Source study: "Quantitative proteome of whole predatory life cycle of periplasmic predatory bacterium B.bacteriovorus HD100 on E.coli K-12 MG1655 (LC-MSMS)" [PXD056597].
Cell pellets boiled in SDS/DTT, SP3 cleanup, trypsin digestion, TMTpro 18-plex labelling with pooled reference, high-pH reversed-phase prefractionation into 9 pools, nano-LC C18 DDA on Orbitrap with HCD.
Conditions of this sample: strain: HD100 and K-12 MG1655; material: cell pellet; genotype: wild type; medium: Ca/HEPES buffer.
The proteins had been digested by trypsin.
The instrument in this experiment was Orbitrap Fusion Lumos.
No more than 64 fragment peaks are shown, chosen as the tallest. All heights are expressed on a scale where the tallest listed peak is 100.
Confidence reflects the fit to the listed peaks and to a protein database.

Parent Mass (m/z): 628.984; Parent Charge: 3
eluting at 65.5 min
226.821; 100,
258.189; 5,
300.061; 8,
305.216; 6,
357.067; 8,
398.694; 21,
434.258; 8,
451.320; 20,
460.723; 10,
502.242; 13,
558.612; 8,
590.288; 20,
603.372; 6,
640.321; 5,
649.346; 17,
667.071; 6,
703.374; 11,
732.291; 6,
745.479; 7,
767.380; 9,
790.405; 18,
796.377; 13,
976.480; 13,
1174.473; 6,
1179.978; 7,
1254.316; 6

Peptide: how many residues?
14 residues.

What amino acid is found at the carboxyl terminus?
Arginine, R.

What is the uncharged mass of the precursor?
1883.930 Da, i.e. (m/z − 1.00728) × 3.

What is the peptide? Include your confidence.
(tmtpro)-ESQM(ox)IWSLGASAER
ID confidence: 99%

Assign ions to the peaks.
y6 (590.29); y7 (703.37); y8 (790.41); y9 (976.48); b1 (434.26); b3 (649.35); b4 (796.38); cleaved tag (305.22)

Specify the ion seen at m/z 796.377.
The m/z 796.377 peak is b4, meaning the first 4 residues (ESQM), charge 1+.

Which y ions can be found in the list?
y6, y7, y8 and y9.

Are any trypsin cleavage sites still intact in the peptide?
The peptide contains none.

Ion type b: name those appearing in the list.
b1, b3 and b4.